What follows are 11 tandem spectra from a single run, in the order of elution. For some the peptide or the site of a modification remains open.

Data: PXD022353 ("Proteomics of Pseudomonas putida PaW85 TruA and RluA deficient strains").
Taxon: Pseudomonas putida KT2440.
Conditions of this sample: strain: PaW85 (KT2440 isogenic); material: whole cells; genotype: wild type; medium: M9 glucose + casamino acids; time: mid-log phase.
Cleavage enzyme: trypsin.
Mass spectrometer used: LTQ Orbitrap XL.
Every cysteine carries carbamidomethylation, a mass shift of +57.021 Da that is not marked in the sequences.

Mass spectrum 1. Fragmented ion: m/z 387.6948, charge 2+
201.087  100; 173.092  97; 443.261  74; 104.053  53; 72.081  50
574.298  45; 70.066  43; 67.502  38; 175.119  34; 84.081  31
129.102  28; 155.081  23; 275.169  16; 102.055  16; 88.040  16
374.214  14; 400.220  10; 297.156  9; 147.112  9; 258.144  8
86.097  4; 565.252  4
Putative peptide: AEMPAQK
ID confidence: fair, 80%
Other possibilities: -
Fragment matches: 147.112 -> y1, 275.169 -> y2, 443.261 -> y4, 574.298 -> y5, 201.087 -> b2, 129.102 -> y1-H2O, 258.144 -> y2-NH3, 173.092 -> a2, 297.156 -> int(PAQ), 70.066 -> imm. P, 84.081 -> imm. K-NH3, 102.055 -> imm. E, 104.053 -> imm. M

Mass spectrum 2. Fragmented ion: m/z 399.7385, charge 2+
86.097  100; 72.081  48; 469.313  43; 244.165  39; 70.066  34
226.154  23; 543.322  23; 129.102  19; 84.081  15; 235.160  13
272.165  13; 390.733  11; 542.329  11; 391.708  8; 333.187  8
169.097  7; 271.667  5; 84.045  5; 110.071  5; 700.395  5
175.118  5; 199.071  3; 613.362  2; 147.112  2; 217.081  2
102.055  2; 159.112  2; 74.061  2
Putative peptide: ESIPKPK
ID confidence: fair, 80%
Other possibilities: -
Fragment matches: 147.112 -> y1, 244.165 -> y2, 469.313 -> y4, 235.160 -> y4^2+, 217.081 -> b2, 129.102 -> y1-H2O, 226.154 -> y2-H2O, 199.071 -> b2-H2O, 102.055 -> a1, 390.733 -> precursor-H2O^2+, 70.066 -> imm. P, 84.045 -> imm. E-H2O, 84.081 -> imm. K-NH3, 86.097 -> imm. L/I

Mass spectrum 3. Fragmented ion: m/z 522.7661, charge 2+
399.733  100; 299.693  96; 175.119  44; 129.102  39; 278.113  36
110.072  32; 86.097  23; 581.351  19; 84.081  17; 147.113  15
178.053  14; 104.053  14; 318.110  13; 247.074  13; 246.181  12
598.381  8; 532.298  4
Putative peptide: MDAEPGLRR
ID confidence: fair, 70%
Other possibilities: -
Fragment matches: 175.119 -> y1, 598.381 -> y5, 299.693 -> y5^2+, 399.733 -> y7^2+, 247.074 -> b2, 318.110 -> b3, 581.351 -> y5-NH3, 86.097 -> imm. L/I, 104.053 -> imm. M

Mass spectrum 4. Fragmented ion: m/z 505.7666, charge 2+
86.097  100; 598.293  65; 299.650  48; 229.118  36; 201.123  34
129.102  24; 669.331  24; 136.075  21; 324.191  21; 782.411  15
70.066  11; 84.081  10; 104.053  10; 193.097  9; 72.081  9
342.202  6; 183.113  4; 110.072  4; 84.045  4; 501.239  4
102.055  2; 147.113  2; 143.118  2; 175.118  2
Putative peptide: EVIAPGGPRD
ID confidence: good, 90%
Other possibilities: -
Modified residues: none
Calculated mass: 1009.5193 Da
Error: -0.6 ppm
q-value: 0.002
Fragment matches: 501.239 -> y5, 598.293 -> y6, 299.650 -> y6^2+, 669.331 -> y7, 782.411 -> y8, 229.118 -> b2, 342.202 -> b3, 324.191 -> b3-H2O, 102.055 -> a1, 201.123 -> a2, 70.066 -> imm. P, 72.081 -> imm. V, 84.045 -> imm. E-H2O, 86.097 -> imm. L/I

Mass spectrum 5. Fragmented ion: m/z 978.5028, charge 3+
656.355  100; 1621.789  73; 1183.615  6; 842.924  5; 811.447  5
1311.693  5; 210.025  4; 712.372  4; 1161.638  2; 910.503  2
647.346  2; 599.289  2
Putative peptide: EELADVVGQQNVSPRKGTDVVLYGFGR
ID confidence: tentative, 60%
Other possibilities: -
Fragment matches: 599.289 -> y5, 712.372 -> y6, 811.447 -> y7, 910.503 -> y8, 1183.615 -> y11, 1311.693 -> y12, 656.355 -> y12^2+, 647.346 -> y12-H2O^2+

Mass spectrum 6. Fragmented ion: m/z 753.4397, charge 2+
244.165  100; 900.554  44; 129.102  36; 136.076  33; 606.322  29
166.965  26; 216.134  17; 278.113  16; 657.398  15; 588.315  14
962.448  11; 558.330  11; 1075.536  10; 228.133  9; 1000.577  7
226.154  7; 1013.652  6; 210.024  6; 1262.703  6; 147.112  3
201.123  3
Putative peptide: YNSKLPVVVYVPK
ID confidence: firm, 98%
Other possibilities: -
Modified residues: none
Calculated mass: 1504.8654 Da
Error: -0.3 ppm
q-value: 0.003
Fragment matches: 147.112 -> y1, 244.165 -> y2, 900.554 -> y8, 278.113 -> b2, 606.322 -> b5, 1000.577 -> b9, 1262.703 -> b11, 129.102 -> y1-H2O, 226.154 -> y2-H2O, 588.315 -> b5-H2O, 216.134 -> int(SK), 558.330 -> int(PVVVY), 657.398 -> int(PVVVYV), 136.076 -> imm. Y

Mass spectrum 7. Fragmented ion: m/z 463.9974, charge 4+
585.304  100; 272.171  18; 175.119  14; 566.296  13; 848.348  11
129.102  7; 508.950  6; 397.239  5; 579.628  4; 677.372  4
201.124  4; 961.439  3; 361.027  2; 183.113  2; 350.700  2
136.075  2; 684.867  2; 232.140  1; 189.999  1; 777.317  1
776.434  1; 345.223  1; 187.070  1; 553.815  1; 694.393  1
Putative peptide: none found

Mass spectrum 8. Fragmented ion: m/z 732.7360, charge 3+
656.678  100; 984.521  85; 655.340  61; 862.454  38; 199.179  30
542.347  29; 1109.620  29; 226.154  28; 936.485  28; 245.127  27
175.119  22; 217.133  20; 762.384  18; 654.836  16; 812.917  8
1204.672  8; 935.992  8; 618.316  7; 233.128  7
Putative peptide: no confident match

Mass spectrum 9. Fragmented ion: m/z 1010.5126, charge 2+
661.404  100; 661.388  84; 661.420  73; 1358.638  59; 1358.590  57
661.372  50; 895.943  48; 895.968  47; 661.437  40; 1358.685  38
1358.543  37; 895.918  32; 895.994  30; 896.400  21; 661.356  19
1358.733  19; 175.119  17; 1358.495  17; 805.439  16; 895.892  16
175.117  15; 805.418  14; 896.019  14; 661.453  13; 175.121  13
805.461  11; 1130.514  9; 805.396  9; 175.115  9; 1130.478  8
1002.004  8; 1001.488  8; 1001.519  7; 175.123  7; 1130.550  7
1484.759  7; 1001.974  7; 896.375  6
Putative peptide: VLQEKEYEPVGSNQMLR
ID confidence: fair, 80%
Other possibilities: -
Fragment matches: 175.119 -> y1, 805.396 -> y7, 1001.519 -> y9, 1130.550 -> y10, 895.918 -> y15-NH3^2+, 1001.488 -> b8-H2O, 1002.004 -> precursor-NH3^2+

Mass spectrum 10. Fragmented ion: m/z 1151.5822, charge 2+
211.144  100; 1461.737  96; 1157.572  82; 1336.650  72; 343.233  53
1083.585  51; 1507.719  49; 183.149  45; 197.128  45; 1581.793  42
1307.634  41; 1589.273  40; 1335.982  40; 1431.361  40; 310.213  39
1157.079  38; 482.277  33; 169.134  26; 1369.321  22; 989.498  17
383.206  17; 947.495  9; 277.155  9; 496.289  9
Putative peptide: unidentified

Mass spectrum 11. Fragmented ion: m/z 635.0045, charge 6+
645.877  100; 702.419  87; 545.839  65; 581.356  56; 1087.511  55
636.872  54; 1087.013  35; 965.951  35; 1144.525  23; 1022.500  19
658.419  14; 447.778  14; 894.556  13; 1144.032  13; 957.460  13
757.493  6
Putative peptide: LSMVFQHFNLWSHM(ox)TALENVIEAPVHVLGVNKK
ID confidence: speculative, 35%
Other possibilities: LSM(ox)VFQHFNLWSHMTALENVIEAPVHVLGVNKK (speculative, 25%)
The fragments leave the site open.
Fragment matches for the first candidate: 658.419 -> y6, 757.493 -> y7, 894.556 -> y8, 447.778 -> y8^2+, 545.839 -> y10^2+, 581.356 -> y11^2+, 645.877 -> y12^2+, 702.419 -> y13^2+, 636.872 -> y12-H2O^2+